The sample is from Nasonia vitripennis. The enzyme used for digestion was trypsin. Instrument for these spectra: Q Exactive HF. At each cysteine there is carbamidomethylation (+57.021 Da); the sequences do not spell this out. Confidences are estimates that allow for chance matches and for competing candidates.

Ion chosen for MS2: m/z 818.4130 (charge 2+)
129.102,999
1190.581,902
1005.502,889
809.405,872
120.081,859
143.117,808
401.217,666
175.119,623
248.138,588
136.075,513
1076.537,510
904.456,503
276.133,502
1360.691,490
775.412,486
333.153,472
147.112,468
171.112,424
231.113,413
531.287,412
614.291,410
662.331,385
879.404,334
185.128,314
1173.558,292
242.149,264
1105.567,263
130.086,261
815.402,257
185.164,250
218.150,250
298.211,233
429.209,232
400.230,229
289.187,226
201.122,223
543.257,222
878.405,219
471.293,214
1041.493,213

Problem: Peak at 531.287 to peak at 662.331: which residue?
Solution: Gap: 131.044 | Match: methionine (M) | Residue mass: 131.040

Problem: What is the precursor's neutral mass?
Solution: The neutral mass is 1634.811 Da, from (m/z − 1.00728) × 2.

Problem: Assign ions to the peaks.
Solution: F immonium = 120.081 | y1-H2O = 129.102 | y1-NH3 = 130.086 | internal GI-CO = 143.117 | y1 = 147.112 | internal GI = 171.112 | y2-NH3 = 201.122 | y2 = 218.150 | a2 = 248.138 | b2 = 276.133 | y3 = 289.187 | b3 = 333.153 | b4-NH3 = 429.209 | y5 = 531.287 | b5-NH3 = 543.257 | b6-NH3 = 614.291 | y6 = 662.331 | y7 = 775.412 | p-H2O 2+ = 809.405 | y8 = 904.456 | y9 = 1005.502 | y10 = 1076.537 | y11-NH3 = 1173.558 | y11 = 1190.581 | y13 = 1360.691

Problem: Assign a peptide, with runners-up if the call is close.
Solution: QFGINATELMNQAAK (0.99)

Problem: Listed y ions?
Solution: y1, y2, y3, y5, y6, y7, y8, y9, y10, y11 and y13.

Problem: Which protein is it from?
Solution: Catenin alpha (A0A7M7IRP8), residues 176 to 190 (shared; other genes: 4).